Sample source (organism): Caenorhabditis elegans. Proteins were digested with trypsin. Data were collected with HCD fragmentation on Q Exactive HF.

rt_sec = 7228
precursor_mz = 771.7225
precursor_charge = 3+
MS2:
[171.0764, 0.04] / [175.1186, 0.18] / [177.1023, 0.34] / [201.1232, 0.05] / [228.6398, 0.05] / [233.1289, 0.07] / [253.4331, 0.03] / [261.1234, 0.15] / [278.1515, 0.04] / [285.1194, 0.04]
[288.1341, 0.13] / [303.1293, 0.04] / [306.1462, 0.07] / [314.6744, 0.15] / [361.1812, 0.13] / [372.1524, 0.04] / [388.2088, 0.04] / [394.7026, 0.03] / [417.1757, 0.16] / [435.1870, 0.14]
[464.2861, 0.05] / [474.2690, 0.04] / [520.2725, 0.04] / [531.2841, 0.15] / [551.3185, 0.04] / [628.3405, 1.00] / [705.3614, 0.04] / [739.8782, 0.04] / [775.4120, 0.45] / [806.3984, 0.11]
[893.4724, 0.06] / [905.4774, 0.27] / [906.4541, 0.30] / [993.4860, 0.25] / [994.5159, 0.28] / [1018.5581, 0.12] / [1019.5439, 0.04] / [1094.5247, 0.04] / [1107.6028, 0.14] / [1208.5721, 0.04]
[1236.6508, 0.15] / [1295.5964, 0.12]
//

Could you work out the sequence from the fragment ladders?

With a charge of 3+, the precursor at m/z 771.7225 amounts to 2312.146 Da as a neutral molecule.

y series, C-terminal residue first, counted from water plus a proton (19.018):
y1 175.1186: +156.1008 = R
y? 361.1812: +186.0626 = possibly W, or A + D, or E + G
y? 474.2690: +113.0878 = L/I
y? 531.2841: +57.0151 = G
y? 628.3405: +97.0564 = P
y? 775.4120: +147.0715 = F
y? 906.4541: +131.0421 = M
y? 993.4860: +87.0319 = S
y? 1094.5247: +101.0387 = T
y? 1208.5721: +114.0474 = a gap consistent with N, or G + G
y? 1295.5964: +87.0243 = S
The gap from the last y ion to the whole peptide (MH+) is 1017.56, which corresponds to a stretch that the mass alone does not identify

The b-ion series, read from the N-terminus, with a start of 1.007 (one proton):
b? 520.2725: +519.2652 = a stretch that the mass alone does not identify
b? 705.3614: +185.0889 = possibly A + N, or G + Q
b? 806.3984: +101.0370 = T
b? 905.4774: +99.0790 = V
b? 1018.5581: +113.0807 = L/I

What the steps support is <gap 519.2652><gap 185.0889>TVLS<gap 114.0474>TSMFPGL<gap 186.0626>R; they leave the rest open. Mass does not tell L from I, so L stands for either.

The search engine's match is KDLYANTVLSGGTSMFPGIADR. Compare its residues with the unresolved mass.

KDLY accounts for the 519.2652 gap (calc. 519.269).
AN accounts for the 185.0889 gap (calc. 185.080).
GG accounts for the 114.0474 gap (calc. 114.043).
AD accounts for the 186.0626 gap (calc. 186.064).
The whole peptide comes to 2312.147 Da, against 2312.146 measured.

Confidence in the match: 99%
Peak identities: 175.1186 -> y1, 201.1232 -> int TV, 303.1293 -> int SGGT, 314.6744 -> y6²⁺, 361.1812 -> y3, 388.2088 -> y7²⁺, 394.7026 -> b7-H2O²⁺, 474.2690 -> y4, 520.2725 -> b4, 531.2841 -> y5, 628.3405 -> y6, 705.3614 -> b6, 775.4120 -> y7, 806.3984 -> b7, 905.4774 -> b8, 906.4541 -> y8, 993.4860 -> y9, 1018.5581 -> b9, 1094.5247 -> y10, 1208.5721 -> y12, 1295.5964 -> y13